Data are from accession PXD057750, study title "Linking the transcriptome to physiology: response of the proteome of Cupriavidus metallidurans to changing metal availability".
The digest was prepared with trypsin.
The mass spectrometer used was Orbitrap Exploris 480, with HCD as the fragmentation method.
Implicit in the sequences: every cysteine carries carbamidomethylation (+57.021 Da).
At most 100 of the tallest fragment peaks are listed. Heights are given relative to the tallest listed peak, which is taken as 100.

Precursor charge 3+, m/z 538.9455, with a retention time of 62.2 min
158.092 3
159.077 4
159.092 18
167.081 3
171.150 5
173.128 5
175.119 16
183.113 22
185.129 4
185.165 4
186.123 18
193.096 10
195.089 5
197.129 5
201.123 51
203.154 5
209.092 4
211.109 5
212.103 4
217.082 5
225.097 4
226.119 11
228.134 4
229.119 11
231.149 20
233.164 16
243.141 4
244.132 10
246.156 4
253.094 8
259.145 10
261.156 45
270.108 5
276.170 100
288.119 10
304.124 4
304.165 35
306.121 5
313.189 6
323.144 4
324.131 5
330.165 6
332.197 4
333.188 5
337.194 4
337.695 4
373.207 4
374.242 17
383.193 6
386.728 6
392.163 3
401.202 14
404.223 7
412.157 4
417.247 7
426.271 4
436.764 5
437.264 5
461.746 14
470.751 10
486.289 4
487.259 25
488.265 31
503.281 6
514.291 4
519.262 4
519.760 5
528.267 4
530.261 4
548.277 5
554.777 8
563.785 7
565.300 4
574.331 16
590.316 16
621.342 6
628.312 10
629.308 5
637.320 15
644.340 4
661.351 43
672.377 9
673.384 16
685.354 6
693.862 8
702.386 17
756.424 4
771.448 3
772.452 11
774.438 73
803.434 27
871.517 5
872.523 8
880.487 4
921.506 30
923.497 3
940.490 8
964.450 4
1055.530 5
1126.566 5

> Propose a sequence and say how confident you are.
EVLFADHTQGLASAR (very strong)

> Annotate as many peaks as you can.
158.09	y_1-NH3
175.12	y_1
201.12	a_2
211.11	b_2-H2O
229.12	b_2
246.16	y_2
324.13	internal ADH
332.20	internal LFA
333.19	y_3
404.22	y_4
461.75	y_9-H2O++
470.75	y_9++
519.26	y_10-H2O++
519.76	y_10-NH3++
528.27	y_10++
554.78	y_11-H2O++
563.79	y_11++
574.33	y_6
628.31	y_12-H2O++
637.32	y_12++
685.35	b_13++
693.86	y_13++
702.39	y_7
803.43	y_8
940.49	y_9
1055.53	y_10
1126.57	y_11

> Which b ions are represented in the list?
b2 and b13.